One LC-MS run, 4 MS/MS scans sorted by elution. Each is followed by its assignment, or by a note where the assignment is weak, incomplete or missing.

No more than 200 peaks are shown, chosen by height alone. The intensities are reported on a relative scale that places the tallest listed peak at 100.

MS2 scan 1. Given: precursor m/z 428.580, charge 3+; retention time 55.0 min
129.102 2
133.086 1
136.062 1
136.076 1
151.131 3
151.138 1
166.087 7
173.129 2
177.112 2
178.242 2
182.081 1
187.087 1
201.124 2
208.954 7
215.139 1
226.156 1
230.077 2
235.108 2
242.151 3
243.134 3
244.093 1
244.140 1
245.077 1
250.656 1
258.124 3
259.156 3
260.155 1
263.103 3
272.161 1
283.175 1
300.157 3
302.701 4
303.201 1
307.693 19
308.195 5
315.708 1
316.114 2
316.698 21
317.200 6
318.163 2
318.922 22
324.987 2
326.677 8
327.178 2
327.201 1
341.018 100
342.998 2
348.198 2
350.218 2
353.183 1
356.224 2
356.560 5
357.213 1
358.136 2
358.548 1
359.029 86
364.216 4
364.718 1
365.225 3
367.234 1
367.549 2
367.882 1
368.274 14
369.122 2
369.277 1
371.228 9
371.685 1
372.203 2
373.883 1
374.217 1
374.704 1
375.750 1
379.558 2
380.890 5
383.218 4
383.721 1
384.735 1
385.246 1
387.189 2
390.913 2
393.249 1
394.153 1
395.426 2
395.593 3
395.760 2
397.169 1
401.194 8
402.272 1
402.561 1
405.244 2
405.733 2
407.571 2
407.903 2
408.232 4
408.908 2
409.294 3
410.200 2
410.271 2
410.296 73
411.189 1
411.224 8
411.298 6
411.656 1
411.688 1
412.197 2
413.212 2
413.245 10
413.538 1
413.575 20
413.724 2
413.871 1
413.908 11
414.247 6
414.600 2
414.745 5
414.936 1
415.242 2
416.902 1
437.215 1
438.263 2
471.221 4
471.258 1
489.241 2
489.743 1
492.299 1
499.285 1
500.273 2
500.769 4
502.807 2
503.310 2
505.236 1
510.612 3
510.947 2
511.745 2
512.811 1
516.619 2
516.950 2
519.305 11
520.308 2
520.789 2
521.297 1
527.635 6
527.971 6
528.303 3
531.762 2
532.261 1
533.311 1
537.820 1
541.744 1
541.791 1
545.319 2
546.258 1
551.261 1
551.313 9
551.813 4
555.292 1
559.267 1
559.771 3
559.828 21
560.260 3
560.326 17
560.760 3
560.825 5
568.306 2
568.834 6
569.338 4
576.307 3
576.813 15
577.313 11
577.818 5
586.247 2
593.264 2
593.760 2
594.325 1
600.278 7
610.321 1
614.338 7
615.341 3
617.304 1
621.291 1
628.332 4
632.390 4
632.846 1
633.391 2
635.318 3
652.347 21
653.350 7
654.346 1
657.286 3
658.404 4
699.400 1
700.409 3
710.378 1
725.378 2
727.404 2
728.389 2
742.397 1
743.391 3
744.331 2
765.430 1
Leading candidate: SRFKLPKFNF
Probability: 99%
Next best: nothing close
Elemental formula: C63H94N16O13
Theoretical neutral mass: 1282.7186 Da
Cleavages seen: 5 of 9
Protein match: Neuroblast differentiation-associated protein AHNAK (AHNAK, Q09666)
Species: Homo sapiens
Residues whose order the peaks leave open: S1-K4, K7-F8
Assigned peaks: 652.347: y5 | 316.698: b5²⁺ | 559.828: b9²⁺ | 307.693: b5-H2O²⁺ | 560.326: b9²⁺ iso1 | 519.305: b4 | 551.313: b9-NH3²⁺ | 326.677: y5²⁺ | 166.087: y1 | 653.350: y5 iso1 | 317.200: b5²⁺ iso1 | 308.195: b5-H2O²⁺ iso1 | 560.825: b9²⁺ iso2 | 632.390: b5 | 551.813: b9-NH3²⁺ iso1 | 383.218: y6²⁺ | 365.225: b6²⁺ | 635.318: y5-NH3 | 263.103: y2-NH3 | 327.178: y5²⁺ iso1 | 318.163: y5-NH3²⁺ | 633.391: b5 iso1 | 502.807: b8²⁺ | 520.308: b4 iso1 | 503.310: b8²⁺ iso1 | 765.430: y6 | 555.292: y4 | 383.721: y6²⁺ iso1 | 374.704: y6-NH3²⁺ | 260.155: b4²⁺

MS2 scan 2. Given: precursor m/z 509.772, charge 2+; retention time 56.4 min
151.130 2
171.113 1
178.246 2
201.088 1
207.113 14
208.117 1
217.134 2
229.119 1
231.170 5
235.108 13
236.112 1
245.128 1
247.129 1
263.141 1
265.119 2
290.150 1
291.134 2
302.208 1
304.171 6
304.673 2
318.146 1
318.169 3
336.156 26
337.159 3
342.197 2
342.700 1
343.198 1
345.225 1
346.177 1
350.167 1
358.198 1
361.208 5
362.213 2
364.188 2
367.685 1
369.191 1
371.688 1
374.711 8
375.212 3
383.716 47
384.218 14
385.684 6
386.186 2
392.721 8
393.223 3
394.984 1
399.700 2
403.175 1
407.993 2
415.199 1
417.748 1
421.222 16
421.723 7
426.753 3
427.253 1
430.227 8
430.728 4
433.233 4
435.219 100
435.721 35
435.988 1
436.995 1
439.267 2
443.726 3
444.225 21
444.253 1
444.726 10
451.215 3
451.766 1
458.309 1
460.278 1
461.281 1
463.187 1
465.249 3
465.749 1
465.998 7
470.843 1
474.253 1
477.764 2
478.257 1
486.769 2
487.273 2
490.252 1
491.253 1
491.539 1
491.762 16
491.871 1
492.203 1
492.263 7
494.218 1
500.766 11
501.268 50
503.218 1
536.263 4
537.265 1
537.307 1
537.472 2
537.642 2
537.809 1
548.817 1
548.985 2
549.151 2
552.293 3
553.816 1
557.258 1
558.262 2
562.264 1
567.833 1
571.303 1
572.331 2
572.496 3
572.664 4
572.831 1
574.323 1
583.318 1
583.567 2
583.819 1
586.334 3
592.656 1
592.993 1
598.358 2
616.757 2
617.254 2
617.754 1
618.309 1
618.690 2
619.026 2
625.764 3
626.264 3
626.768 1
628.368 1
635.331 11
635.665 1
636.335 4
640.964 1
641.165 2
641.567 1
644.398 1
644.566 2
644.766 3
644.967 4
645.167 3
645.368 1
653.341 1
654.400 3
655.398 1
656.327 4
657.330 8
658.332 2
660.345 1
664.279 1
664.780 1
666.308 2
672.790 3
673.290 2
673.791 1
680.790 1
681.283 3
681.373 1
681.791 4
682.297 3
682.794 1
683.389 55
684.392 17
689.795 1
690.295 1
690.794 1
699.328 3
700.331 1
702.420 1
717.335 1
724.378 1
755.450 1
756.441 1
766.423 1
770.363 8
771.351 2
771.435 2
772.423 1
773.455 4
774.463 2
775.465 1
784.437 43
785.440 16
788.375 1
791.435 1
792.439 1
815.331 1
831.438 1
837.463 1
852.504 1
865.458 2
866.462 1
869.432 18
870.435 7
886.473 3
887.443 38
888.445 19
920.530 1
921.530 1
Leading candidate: AYTPFHAVL
Probability: 99%
Next best: nothing close
Elemental formula: C50H71N11O12
Theoretical neutral mass: 1017.5284 Da
Cleavages seen: 8 of 8
Protein match: Integrator complex subunit 14 (INTS14, Q96SY0)
Species: Homo sapiens
Residues whose order the peaks leave open: none
Assigned peaks: 435.219: b8-H2O²⁺ | 683.389: y6 | 383.716: y7-H2O²⁺ | 784.437: y7 | 887.443: b8 | 435.721: b8-H2O²⁺ iso1 | 336.156: b3 | 444.225: b8²⁺ | 888.445: b8 iso1 | 869.432: b8-H2O | 684.392: y6 iso1 | 785.440: y7 iso1 | 384.218: y7-H2O²⁺ iso1 | 207.113: a2 | 235.108: b2 | 500.766: precursor-H2O²⁺ | 444.726: b8²⁺ iso1 | 770.363: b7-H2O | 392.721: y7²⁺ | 870.435: b8-H2O iso1 | 385.684: b7-H2O²⁺ | 231.170: y2 | 699.328: b6-H2O | 393.223: y7²⁺ iso1 | 586.334: y5 | 337.159: b3 iso1 | 465.249: y8-H2O²⁺ | 552.293: int. PFHAV | 386.186: b7-H2O²⁺ iso1 | 217.134: int. PF-CO | 265.119: int. YT | 342.197: y6²⁺ | 439.267: y4 | 766.423: y7-H2O | 245.128: int. PF | 465.749: y8-H2O²⁺ iso1 | 717.335: b6 | 562.264: b5-H2O | 236.112: b2 iso1 | 208.117: a2 iso1 | 415.199: b4-H2O | 788.375: b7 | 700.331: b6-H2O iso1 | 302.208: y3 | 350.167: b6-H2O²⁺ | 474.253: y8²⁺ | 318.146: b3-H2O | 346.177: int. TPF | 342.700: y6²⁺ iso1 | 171.113: int. AV
Looks chimeric with: AEQDLVQTL (2+, m/z 508.77): 201.088: b2 | 361.208: y3 | 460.278: y4 | 557.258: b5 | 656.327: b6

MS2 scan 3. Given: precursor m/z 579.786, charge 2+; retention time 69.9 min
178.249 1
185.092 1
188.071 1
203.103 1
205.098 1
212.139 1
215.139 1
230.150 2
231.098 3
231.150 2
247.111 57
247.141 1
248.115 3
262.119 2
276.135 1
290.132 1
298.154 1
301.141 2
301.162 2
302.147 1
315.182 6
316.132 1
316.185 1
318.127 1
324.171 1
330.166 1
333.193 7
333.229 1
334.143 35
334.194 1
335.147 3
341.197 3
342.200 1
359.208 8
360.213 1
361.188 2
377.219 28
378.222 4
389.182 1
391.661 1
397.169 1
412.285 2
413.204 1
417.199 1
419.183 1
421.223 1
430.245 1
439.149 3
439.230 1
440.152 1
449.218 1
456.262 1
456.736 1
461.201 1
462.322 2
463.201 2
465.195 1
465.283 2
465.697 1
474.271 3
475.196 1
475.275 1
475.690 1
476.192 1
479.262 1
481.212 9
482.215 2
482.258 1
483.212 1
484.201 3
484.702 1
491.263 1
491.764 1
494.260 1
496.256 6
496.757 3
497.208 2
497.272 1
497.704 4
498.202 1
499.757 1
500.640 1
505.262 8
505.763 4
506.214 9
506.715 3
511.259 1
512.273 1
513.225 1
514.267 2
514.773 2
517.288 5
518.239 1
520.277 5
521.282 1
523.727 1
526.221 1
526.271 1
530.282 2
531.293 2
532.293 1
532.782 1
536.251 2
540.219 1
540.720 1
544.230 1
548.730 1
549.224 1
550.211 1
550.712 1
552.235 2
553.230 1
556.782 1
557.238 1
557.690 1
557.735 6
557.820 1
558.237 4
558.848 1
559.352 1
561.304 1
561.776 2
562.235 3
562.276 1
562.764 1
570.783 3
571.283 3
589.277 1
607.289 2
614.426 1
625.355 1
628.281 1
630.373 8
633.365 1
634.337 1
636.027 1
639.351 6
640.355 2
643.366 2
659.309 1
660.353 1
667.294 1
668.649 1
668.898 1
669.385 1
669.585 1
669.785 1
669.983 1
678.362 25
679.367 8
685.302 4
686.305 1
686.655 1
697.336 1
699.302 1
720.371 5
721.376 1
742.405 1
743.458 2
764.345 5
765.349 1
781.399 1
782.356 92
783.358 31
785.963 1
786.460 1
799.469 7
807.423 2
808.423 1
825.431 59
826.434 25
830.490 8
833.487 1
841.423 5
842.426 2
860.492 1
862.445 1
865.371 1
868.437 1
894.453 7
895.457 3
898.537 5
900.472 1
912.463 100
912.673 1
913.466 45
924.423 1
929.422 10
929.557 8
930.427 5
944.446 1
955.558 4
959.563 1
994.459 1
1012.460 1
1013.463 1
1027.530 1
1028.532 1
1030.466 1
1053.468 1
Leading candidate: KTFPGFFSPM
Probability: 99%
Next best: nothing close
Elemental formula: C57H79N11O13S
Theoretical neutral mass: 1157.5580 Da
Cleavages seen: 9 of 9
Protein match: Fibrinogen alpha chain (FGA, P02671)
Species: Homo sapiens
Residues whose order the peaks leave open: none
Assigned peaks: 912.463: b8 | 782.356: y7 | 825.431: b7 | 247.111: y2 | 913.466: b8 iso1 | 334.143: y3 | 783.358: y7 iso1 | 377.219: b3 | 678.362: b6 | 826.434: b7 iso1 | 929.422: y8 | 481.212: y4 | 359.208: b3-H2O | 505.262: b9²⁺ | 679.367: b6 iso1 | 894.453: b8-H2O | 496.256: b9-H2O²⁺ | 764.345: y7-H2O | 930.427: y8 iso1 | 378.222: b3 iso1 | 505.763: b9²⁺ iso1 | 685.302: y6 | 335.147: y3 iso1 | 570.783: precursor-H2O²⁺ | 248.115: y2 iso1 | 474.271: b4 | 496.757: b9-H2O²⁺ iso1 | 571.283: precursor-H2O²⁺ iso1 | 895.457: b8-H2O iso1 | 536.251: int. PGFFS | 230.150: b2 | 531.293: b5 | 482.215: y4 iso1 | 463.201: y4-H2O | 514.267: b5-NH3 | 807.423: b7-H2O | 185.092: int. SP | 765.349: y7-H2O iso1 | 628.281: y5 | 1012.460: y9-H2O | 360.213: b3-H2O iso1 | 660.353: b6-H2O | 686.305: y6 iso1 | 449.218: int. FPGF | 456.262: b4-H2O | 475.275: b4 iso1 | 808.423: b7-H2O iso1 | 1030.466: y9 | 667.294: y6-H2O | 1013.463: y9-H2O iso1 | 532.293: b5 iso1 | 456.736: b8²⁺ | 212.139: b2-H2O | 316.132: y3-H2O
Looks chimeric with: TEVSLLRVGW (2+, m/z 580.33): 205.098: y1 | 231.098: b2 | 262.119: y2 | 330.166: b3 | 361.188: y3 | 417.199: b4 | 517.288: y4 | 530.282: b5 | 630.373: y5 | 643.366: b6 | 743.458: y6 | 799.469: b7 | 830.490: y7 | 898.537: b8 | 929.557: y8 | 955.558: b9

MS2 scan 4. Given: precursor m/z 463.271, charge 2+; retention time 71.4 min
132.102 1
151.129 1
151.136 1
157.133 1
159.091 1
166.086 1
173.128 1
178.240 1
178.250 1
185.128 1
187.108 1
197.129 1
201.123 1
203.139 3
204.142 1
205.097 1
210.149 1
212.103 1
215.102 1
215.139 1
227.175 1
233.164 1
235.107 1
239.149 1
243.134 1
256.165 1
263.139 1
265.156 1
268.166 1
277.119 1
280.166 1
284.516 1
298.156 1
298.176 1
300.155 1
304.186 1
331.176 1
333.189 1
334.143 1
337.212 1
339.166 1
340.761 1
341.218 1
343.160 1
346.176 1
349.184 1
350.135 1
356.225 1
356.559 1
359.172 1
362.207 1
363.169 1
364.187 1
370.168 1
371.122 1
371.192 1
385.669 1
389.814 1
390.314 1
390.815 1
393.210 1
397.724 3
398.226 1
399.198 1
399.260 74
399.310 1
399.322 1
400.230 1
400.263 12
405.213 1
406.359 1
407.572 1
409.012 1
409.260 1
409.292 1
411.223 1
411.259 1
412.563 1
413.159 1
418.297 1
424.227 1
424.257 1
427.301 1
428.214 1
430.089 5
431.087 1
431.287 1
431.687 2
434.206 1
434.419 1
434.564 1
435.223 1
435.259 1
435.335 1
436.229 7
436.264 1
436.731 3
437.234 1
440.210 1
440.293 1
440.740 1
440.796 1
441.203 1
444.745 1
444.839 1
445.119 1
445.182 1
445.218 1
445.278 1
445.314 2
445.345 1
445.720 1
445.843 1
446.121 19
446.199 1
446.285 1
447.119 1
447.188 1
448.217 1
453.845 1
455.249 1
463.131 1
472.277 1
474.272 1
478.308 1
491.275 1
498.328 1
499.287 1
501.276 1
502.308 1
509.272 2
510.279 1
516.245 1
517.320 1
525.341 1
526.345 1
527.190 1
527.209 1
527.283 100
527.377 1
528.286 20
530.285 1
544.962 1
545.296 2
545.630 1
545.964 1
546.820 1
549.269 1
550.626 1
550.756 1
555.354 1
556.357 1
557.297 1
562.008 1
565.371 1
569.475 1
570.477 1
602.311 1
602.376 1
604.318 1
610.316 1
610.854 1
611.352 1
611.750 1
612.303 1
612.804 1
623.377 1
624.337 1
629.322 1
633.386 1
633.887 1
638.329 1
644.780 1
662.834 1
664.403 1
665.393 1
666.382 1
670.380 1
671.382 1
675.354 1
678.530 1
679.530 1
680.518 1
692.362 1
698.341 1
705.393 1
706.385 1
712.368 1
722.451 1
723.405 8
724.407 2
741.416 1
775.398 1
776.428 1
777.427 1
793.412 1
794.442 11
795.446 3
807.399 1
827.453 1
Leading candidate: ALADGVPVAL
Probability: 45%
Next best: PGATSLPVAI (35%); GEGLGLPVAL (5%)
More than one peptide fits the precursor and some of the fragments.
Assigned peaks (first sequence): 527.283: b6 | 399.260: y4 | 528.286: b6 iso1 | 794.442: b9 | 723.405: b8 | 795.446: b9 iso1 | 203.139: y2 | 509.272: b6-H2O | 724.407: b8 iso1 | 670.380: y7 | 499.287: a6 | 371.192: b4 | 555.354: y6 | 498.328: y5 | 741.416: y8 | 157.133: a2 | 428.214: b5 | 776.428: b9-H2O | 197.129: int. VP | 256.165: b3 | 185.128: b2 | 624.337: b7 | 268.166: int. PVA | 671.382: y7 iso1 | 705.393: b8-H2O | 204.142: y2 iso1 | 132.102: y1 | 300.155: int. LAD | 510.279: b6-H2O iso1 | 777.427: b9-H2O iso1 | 556.357: y6 iso1 | 343.160: int. ADGV

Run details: Species: Homo sapiens. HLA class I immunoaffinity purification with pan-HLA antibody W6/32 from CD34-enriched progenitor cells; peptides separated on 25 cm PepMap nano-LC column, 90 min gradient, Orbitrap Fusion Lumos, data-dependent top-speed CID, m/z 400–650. Conditions of this sample: material: CD34-enriched hematopoietic progenitor cells from mobilized blood; clinical group: benign (no hematological malignancy); extract: HLA class I peptides (W6/32 immunoaffinity); method: nano-LC-MS/MS, Orbitrap Fusion Lumos, CID, positive. Protease digestion: not performed. Precursors were fragmented using CID.